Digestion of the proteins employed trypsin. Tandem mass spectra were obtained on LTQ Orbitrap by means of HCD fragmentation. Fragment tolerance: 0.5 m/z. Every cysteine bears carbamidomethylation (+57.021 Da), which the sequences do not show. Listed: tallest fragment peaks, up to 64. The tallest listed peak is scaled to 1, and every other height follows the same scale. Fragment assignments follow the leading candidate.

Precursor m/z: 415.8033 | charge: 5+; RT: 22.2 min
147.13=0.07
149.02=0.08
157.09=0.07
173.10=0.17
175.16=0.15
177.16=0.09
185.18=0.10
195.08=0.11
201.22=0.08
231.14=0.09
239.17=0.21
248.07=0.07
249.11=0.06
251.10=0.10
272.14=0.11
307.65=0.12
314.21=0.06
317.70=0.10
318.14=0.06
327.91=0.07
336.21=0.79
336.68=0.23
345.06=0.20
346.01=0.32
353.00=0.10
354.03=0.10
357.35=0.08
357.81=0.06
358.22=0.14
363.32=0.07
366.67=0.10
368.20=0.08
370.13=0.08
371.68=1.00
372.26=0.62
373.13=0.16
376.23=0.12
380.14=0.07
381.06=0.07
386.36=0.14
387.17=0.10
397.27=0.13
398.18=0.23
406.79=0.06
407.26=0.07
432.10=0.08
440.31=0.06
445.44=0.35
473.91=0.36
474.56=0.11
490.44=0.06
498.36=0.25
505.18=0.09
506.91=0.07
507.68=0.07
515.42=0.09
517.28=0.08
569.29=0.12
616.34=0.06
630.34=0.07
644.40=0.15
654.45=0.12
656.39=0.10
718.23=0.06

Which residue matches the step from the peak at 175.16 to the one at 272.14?
Taking the difference yields 96.98, in agreement with proline (P), residue mass 97.05.

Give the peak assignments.
| m/z | ion |
|---|---|
| 175.16 | y1 +R |
| 272.14 | y2 +P |
| 515.42 | y4 +SR |
| 336.21 | y6^2 +GV |
| 473.91 | y9^2 +GFA |
| 517.28 | y10^2 +S |
| 656.39 | y12^2 +DY |
| 239.17 | b2 +TH |
| 376.23 | b3 +H |
| 505.18 | b4 +E |
| 440.31 | b7^2 +MKD |
| 498.36 | y4-NH3 |
| 654.45 | y6-NH3 |
| 358.22 | b3-H2O |
| 445.44 | b11^3 or y8^2 |

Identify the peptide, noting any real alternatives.
#1 THHEMKDYSGFAGVSRPR, probability 0.99

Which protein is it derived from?
Bcl-2-associated transcription factor 1 (Bclaf1, Q8K019), residues 778 to 795.

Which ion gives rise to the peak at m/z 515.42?
That's y4 at m/z 515.42, in other words the last 4 residues (SRPR), charge 1+.